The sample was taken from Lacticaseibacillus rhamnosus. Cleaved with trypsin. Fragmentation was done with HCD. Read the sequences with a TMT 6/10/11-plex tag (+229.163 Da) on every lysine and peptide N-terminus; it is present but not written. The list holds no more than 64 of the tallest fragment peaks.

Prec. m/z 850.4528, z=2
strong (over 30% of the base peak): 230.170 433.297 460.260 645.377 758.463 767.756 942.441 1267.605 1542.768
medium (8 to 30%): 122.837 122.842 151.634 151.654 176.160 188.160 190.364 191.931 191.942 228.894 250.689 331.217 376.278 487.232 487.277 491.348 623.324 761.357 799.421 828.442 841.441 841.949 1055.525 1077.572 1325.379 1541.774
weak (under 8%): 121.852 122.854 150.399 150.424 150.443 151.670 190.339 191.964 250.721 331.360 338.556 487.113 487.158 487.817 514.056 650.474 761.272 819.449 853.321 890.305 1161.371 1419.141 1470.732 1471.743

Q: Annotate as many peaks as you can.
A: b6 942.441, y2 433.297, y4 645.377, intact tag 230.170, y5 758.463, b2 460.260, b9 1267.605, b7 1055.525, b3 623.324, b1 331.217, y8 1077.572, y1 376.278, precursor-H2O^2+ iso1 841.949, precursor-H2O^2+ 841.441

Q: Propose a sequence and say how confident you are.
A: TEYGFDIPDGK [0.99]

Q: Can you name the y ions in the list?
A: y1, y2, y4, y5 and y8.

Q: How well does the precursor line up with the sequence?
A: By calculation the m/z is 850.4508, which means an error of +2.4 ppm.

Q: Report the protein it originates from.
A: Mannose-6-phosphate isomerase (manA, A0A0E3CN25), residues 23 to 33.

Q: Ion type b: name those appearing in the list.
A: b1, b2, b3, b6, b7 and b9.